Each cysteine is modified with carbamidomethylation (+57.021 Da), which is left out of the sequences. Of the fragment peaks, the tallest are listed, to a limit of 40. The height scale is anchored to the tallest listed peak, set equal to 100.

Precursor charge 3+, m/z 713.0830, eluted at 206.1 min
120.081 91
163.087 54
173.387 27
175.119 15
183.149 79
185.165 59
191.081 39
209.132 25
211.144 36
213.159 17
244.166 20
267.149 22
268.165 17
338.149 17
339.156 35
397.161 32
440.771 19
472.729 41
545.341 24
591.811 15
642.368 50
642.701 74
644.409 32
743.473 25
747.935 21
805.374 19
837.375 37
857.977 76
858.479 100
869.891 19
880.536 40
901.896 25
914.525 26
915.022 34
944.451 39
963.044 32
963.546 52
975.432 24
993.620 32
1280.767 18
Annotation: y5 545.341, y6 +V 644.409, y7 +V 743.473, y8 +H 880.536, y8++ 440.771, y9 +I 993.620, y12 +TSV 1280.767, y14++ +DV 747.935, y16++ +GY 857.977, y17++ +L 914.525, y18++ +P 963.044, y18+++ 642.368, b2 +VI 213.159, a2 185.165, internal-PLG 268.165, y18+++ M+1 642.701, y16++ M+1 858.479, y17++ M+1 915.022, y18++ M+1 963.546
Likeliest peptide: VIPLGYDVTSVIHVVSVAVR[Methyl]
ID confidence: 0.35
Neutral mass: 2136.227 Da

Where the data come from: The digestion used trypsin. Fragmentation: HCD; instrument: Orbitrap Fusion.